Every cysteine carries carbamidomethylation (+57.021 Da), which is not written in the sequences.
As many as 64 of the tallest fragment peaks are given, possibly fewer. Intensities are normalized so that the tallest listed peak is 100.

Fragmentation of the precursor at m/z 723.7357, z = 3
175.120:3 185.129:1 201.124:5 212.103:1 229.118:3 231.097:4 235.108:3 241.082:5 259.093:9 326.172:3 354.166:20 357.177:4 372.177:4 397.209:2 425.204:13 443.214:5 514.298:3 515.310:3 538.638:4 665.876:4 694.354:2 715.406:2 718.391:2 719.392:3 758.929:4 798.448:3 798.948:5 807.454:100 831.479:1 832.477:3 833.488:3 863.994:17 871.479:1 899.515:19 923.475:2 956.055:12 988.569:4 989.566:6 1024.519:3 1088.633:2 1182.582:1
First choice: EELALPSVSIVSNGSLIRER
Confidence: very likely, 90%
Molecular formula: C93H161N27O32 | Monoisotopic mass: 2168.1801 Da | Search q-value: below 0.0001 | Protein: S-adenosylmethionine-dependent nucleotide dehydratase RSAD2 (Rsad2, Q8CBB9) | Protein positions: 146-165 | Organism: Mus musculus | Order taken from the database: S9-E19
Marked peaks:
y15++: 807.454
b3-H2O+: 354.166
y17++: 899.515
y16++: 863.994
b4-H2O+: 425.204
y18++: 956.055
b2+: 259.093
int. SI: 201.124
b4+: 443.214
b2-H2O+: 241.082
y15-NH3++: 798.948
a2+: 231.097
y14++: 758.929
b3+: 372.177
y12++: 665.876
y15-H2O++: 798.448
y1+: 175.120
y13++: 715.406
int. LA: 185.129

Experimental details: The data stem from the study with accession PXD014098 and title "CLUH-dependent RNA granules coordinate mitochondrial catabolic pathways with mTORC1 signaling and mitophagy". The biological source of the sample is Mus musculus. Peptides were generated by digestion with trypsin. Acquisition: HCD on Q Exactive.